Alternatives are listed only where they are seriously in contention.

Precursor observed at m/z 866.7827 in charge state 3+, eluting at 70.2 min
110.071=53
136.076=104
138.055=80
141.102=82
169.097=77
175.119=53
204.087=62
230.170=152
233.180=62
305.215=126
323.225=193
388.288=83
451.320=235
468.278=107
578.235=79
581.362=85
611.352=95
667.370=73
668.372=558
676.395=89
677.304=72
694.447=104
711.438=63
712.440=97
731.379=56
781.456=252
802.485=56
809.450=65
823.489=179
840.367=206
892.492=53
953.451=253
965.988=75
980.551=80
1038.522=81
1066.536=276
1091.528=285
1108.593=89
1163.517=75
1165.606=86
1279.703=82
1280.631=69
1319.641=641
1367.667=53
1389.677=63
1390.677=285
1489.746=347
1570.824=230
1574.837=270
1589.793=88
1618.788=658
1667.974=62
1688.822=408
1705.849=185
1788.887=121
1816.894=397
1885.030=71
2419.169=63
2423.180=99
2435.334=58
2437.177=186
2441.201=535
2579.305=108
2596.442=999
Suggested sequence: [TMTpro]-EGAREEDLDAVEAQIGC[Carbamidomethyl]K[TMTpro] (firm, 99%)
Mods: a TMTpro tag on the N-terminus, carbamidomethylation on C17 and a TMTpro tag on K18
Monoisotopic mass: 2597.3252 Da
Precursor error: +0.4 ppm
Explained intensity: 34%
Bond coverage: 9 of 17
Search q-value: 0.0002
Source protein: F-box only protein 3 (Fbxo3, D4ABP9)
Species: Rattus norvegicus
Labelled peaks:
y1: 451.320
y2: 611.352
y3: 668.372
y4: 781.456
y6: 980.551
y9: 1279.703
b7: 1091.528
b9: 1319.641
b10: 1390.677
b11: 1489.746
b12: 1618.788
b15(2+): 965.988
y5-NH3: 892.492
intact tag: 305.215

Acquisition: Species of origin: Rattus norvegicus. Experimental condition: material: hippocampus; time: young adult (8 weeks old at start); tmt mix: ethanol gavage and water gavage rats; fraction: 9. Enzymatic digestion was performed using trypsin. MS used: Q Exactive HF.